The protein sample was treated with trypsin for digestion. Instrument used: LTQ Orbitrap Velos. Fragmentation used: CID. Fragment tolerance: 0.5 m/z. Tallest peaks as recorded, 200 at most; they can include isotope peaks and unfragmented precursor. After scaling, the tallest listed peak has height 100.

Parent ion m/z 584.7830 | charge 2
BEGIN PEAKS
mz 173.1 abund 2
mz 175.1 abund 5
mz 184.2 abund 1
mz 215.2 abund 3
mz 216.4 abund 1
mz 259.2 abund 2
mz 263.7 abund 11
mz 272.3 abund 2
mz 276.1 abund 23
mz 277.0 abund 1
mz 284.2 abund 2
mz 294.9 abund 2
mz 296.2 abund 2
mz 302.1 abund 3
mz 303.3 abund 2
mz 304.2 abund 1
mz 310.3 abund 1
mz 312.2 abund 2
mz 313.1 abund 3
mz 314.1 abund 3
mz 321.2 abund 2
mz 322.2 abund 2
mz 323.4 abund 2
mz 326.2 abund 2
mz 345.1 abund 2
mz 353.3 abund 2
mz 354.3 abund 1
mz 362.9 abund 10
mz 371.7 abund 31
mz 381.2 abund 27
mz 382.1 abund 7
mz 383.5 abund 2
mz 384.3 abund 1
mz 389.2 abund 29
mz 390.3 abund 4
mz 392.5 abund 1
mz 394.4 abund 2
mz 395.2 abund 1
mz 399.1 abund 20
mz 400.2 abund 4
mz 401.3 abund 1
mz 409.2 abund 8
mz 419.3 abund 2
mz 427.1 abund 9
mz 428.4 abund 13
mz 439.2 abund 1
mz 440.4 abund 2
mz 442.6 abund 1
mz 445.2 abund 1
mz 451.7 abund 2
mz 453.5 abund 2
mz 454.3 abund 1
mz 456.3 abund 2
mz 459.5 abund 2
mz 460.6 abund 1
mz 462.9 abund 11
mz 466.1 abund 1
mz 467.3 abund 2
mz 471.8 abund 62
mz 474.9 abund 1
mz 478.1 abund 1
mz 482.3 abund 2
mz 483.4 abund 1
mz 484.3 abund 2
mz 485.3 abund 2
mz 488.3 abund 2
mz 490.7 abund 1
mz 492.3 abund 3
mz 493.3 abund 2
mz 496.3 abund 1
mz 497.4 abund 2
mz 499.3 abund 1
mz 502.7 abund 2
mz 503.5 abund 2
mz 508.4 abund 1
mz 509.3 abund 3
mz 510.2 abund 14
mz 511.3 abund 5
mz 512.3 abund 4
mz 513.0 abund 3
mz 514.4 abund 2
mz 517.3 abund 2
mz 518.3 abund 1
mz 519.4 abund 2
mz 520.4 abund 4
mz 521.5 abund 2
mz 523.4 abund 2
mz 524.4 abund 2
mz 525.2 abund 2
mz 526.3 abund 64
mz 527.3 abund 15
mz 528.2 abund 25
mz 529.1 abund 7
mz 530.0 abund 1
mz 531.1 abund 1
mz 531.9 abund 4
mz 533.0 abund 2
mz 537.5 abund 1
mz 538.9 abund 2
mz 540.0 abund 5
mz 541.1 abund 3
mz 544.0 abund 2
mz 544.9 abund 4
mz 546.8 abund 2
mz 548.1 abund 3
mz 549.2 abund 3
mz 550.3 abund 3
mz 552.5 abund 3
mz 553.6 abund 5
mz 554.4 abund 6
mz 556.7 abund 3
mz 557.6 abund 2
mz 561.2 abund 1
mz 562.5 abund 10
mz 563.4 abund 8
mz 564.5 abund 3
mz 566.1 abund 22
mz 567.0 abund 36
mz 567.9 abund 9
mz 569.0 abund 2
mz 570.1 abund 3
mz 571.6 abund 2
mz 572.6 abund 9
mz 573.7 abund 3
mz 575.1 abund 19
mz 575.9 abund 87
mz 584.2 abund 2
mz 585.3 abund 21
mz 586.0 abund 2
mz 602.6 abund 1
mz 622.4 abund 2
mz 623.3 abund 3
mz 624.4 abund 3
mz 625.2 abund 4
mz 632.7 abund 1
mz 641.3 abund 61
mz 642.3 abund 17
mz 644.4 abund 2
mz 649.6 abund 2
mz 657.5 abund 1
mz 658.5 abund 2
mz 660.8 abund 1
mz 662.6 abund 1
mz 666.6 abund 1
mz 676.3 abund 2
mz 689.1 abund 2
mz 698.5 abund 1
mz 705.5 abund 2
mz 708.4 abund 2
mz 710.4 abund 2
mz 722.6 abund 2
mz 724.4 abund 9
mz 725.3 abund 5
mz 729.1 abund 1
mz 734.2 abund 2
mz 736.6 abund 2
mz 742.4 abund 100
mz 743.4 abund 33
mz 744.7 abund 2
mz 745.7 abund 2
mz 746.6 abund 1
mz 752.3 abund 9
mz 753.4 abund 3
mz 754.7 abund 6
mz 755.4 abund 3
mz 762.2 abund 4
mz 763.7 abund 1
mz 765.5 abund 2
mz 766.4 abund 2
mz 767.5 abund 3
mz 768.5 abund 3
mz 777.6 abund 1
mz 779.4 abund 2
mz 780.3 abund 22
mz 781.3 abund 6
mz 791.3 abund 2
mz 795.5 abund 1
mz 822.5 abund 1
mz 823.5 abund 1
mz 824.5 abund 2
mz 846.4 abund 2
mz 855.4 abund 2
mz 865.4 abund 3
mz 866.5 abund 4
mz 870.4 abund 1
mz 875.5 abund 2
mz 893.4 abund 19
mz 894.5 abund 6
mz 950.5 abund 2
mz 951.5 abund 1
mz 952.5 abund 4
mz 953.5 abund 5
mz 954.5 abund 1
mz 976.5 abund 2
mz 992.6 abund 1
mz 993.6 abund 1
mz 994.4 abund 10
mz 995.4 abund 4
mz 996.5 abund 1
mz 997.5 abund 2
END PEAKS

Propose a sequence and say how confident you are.
[Gln->pyro-Glu]-QDSITDHLTR
Est. probability: 0.99

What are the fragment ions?
742.4 = y(6) | 575.9 = p-18^2+ | 526.3 = y(4) | 471.8 = y(8)^2+ | 641.3 = y(5) | 743.4 = y(6) 13C | 371.7 = y(6)^2+ | 389.2 = y(3) | 528.2 = b(5) | 276.1 = y(2) | 780.3 = b(7) | 399.1 = a(4) | 893.4 = b(8) | 642.3 = y(5) 13C | 527.3 = y(4) 13C | 510.2 = b(5)-18 | 428.4 = y(7)^2+ | 462.9 = y(8)-18^2+ | 994.4 = b(9) | 427.1 = b(4) | 724.4 = y(6)-18 | 752.3 = a(7) | 409.2 = b(4)-18 | 529.1 = b(5) 13C | 781.3 = b(7) 13C | 894.5 = b(8) 13C | 175.1 = y(1) | 995.4 = b(9) 13C | 625.2 = b(6)-18 | 390.3 = y(3) 13C | 509.3 = y(4)-17 | 623.3 = y(5)-18 | 296.2 = b(3)-18